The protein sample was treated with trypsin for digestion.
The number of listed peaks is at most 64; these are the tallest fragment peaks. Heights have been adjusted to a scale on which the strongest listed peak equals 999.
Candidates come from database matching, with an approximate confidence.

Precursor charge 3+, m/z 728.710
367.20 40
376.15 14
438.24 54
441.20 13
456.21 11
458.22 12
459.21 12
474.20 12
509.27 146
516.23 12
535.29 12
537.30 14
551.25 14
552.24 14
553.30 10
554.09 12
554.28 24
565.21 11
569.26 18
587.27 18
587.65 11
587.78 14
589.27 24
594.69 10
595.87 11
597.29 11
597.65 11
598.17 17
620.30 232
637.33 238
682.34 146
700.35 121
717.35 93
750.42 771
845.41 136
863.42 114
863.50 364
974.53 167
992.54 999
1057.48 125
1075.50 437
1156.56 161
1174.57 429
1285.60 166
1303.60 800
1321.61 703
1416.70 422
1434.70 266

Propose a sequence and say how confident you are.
{"AGSLEELYETVELIQAAGYK": 0.99}

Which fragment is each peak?
367.20 → y3
438.24 → y4
458.22 → b5
459.21 → int. SLEE
509.27 → y5
537.30 → y10-H2O++
569.26 → b6-H2O
587.27 → b6
620.30 → y6-NH3
637.33 → y6
682.34 → b7-H2O
700.35 → b7
750.42 → y7
845.41 → b8-H2O
863.42 → b8
863.50 → y8
974.53 → y9-H2O
992.54 → y9
1075.50 → b10-H2O
1174.57 → b11-H2O
1303.60 → b12-H2O
1321.61 → b12
1434.70 → b13

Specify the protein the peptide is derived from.
Bifunctional carbon monoxide dehydrogenase/acetyl-CoA synthase, delta subunit (CD630_07260, Q189S0), residues 208 to 227.